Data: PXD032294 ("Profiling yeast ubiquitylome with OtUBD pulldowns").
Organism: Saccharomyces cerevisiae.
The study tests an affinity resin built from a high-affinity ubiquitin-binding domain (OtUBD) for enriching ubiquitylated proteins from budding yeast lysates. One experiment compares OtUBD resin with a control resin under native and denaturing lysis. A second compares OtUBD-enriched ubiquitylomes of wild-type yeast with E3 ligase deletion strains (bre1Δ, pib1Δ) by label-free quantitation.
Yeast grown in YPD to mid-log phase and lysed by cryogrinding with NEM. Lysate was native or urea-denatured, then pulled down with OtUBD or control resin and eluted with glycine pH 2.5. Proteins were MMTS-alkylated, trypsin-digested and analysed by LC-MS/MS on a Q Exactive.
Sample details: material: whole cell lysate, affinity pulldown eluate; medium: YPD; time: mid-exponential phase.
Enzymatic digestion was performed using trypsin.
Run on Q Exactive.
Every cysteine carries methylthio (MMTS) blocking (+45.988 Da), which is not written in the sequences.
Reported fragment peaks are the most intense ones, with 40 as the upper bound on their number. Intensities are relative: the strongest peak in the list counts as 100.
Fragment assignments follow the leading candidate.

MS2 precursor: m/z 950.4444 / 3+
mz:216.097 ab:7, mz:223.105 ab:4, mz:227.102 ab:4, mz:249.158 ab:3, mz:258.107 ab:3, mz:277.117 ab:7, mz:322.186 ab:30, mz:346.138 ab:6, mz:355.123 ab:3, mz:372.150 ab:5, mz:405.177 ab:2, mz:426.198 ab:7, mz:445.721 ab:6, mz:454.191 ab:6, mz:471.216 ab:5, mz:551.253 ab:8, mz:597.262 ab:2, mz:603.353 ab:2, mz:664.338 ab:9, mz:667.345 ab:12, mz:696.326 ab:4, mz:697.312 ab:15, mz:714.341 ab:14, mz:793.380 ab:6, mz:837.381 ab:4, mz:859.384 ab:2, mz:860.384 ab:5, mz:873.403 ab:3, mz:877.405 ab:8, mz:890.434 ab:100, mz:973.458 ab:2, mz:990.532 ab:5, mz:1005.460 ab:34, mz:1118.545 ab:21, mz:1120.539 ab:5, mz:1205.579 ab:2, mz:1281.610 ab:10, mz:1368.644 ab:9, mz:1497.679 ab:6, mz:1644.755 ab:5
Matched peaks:
322.186 → y2 +FR
551.253 → y4 +ND
664.338 → y5 +I
793.380 → y6 +E
890.434 → y7 +P
445.721 → y7++
1005.460 → y8 +D
1118.545 → y9 +I
1281.610 → y10 +Y
1368.644 → y11 +S
1497.679 → y12 +E
1644.755 → y13 +F
258.107 → b2 +QE
372.150 → b3 +N
471.216 → b4 +V
714.341 → b7 +SGV
877.405 → b8 +Y
1205.579 → b11 +LSQ
873.403 → y7-NH3
355.123 → b3-NH3
454.191 → b4-NH3
597.262 → b6-H2O
696.326 → b7-H2O
697.312 → b7-NH3
859.384 → b8-H2O
860.384 → b8-NH3
973.458 → b9-NH3
216.097 → SQ internal
227.102 → PE internal
277.117 → FE internal
405.177 → QFE internal
Best hit: QENVSGVYLSQFESYIDPEINDFR [99%]
Modified residues: none
Calculated monoisotopic mass: 2848.3192 Da
Share of listed intensity explained: 88%
Bond coverage: 16 of 23
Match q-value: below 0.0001
Species: Saccharomyces cerevisiae